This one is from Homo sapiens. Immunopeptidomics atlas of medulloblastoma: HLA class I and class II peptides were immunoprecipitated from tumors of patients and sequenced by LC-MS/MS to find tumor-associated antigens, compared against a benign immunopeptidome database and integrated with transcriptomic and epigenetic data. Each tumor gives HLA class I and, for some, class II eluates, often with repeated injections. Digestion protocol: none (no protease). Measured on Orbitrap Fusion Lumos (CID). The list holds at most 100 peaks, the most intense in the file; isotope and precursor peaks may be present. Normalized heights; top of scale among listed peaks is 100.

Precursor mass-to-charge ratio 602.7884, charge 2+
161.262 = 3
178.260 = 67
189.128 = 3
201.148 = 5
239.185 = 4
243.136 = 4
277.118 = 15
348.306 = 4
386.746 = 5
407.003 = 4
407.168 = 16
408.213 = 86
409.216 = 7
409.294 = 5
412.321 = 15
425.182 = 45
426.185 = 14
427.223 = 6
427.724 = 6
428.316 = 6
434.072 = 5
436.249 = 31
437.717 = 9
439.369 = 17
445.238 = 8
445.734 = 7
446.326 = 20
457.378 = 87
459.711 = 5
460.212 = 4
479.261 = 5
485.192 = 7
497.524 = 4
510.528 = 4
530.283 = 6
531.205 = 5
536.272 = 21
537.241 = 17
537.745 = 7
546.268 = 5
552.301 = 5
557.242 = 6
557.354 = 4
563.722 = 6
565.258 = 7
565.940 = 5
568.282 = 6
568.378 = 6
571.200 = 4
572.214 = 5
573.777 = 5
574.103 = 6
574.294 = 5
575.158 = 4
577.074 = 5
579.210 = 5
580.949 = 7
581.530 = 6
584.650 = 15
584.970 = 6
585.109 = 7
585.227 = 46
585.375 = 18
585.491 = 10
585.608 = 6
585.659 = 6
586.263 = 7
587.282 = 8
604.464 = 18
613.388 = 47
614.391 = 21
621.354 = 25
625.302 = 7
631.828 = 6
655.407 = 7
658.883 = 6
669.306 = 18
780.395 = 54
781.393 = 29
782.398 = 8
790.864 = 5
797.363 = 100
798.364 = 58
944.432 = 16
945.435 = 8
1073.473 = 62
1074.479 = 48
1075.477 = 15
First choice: FYNPFQFEI
How sure: high
Modified residues: none | Formula: C61H77N11O15 | Precursor mass error: +1.8 ppm | Explained intensity: 44% | Protein match: Histone chaperone ASF1A (ASF1A, Q9Y294) | Position in protein: 18-26 | Species: Homo sapiens | Measured neutral mass: 1203.562 Da | Order not shown by the fragments: F1-N3, P4-F5
Matched peaks: y2-H2O (243.136), b3-H2O (407.168), y3 (408.213), y3 M+1 (409.216), b3 (425.182), b3 M+1 (426.185), y4 (536.272), b5 (669.306), y6 (780.395), y6 M+1 (781.393), y6 M+2 (782.398), b6 (797.363), b6 M+1 (798.364), b7 (944.432), b7 M+1 (945.435), b8 (1073.473), b8 M+1 (1074.479), b8 M+2 (1075.477)